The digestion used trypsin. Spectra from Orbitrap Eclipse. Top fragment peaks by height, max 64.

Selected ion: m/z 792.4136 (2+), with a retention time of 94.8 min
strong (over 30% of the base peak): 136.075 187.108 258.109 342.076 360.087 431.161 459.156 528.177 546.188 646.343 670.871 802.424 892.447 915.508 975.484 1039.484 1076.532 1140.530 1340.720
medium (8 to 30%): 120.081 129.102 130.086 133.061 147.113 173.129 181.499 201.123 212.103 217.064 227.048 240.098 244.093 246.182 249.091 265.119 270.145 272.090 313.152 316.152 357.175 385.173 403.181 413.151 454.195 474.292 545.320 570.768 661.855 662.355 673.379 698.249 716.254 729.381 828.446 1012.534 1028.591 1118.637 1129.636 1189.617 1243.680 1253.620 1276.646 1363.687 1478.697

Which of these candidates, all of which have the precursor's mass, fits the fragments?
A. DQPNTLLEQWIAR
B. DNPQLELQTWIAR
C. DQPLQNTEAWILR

Candidate A: DQPNTLLEQWIAR. Matched b and y ions by option: 9 for A, 2 for B and 4 for C.

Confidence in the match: confident
Peak labels:
y4 545.320
y5 673.379
y6 802.424
y7 915.508
y8 1028.591
y9 1129.636
y10 1243.680
y11++ 670.871
b2 244.093
y11-NH3++ 662.355
a3 313.152